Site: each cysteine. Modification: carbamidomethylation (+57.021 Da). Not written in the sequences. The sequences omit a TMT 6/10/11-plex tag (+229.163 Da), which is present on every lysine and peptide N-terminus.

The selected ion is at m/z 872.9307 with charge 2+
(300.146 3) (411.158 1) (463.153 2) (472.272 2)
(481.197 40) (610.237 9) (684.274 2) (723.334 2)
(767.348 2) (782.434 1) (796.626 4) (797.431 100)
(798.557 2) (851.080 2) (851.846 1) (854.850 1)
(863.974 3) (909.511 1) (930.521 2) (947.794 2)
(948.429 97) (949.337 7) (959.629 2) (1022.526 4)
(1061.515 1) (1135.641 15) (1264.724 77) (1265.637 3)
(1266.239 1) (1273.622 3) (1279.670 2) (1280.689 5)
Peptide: QNPDIPQLEPSDY (firm)
Calculated monoisotopic mass: 1743.8518 Da
Mass error: -2.9 ppm
Intensity explained: 88%
Protein match: Peroxisomal bifunctional enzyme (Ehhadh, P07896)
Termini: one end was not made by the enzyme
Order taken from the database: Q1-N2, P3-D4, P6-Q7, P10-Y13
Identified fragments: 472.272: b2 | 481.197: y4 | 610.237: y5 | 723.334: y6 | 797.431: b5 | 948.429: y8 | 1022.526: b7 | 1061.515: y9 | 1135.641: b8 | 1264.724: b9 | 1273.622: y11

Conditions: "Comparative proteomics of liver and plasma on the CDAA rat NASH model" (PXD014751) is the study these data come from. Taxon: Rattus norvegicus. Recorded for this sample: strain: Han Wistar (RjHan:WI); time: 12 weeks on diet; diet: CDAA and CSAA animals mixed in one TMT plex. Digestion: trypsin. The mass spectrometer used was Orbitrap Fusion Lumos, with CID as the fragmentation method.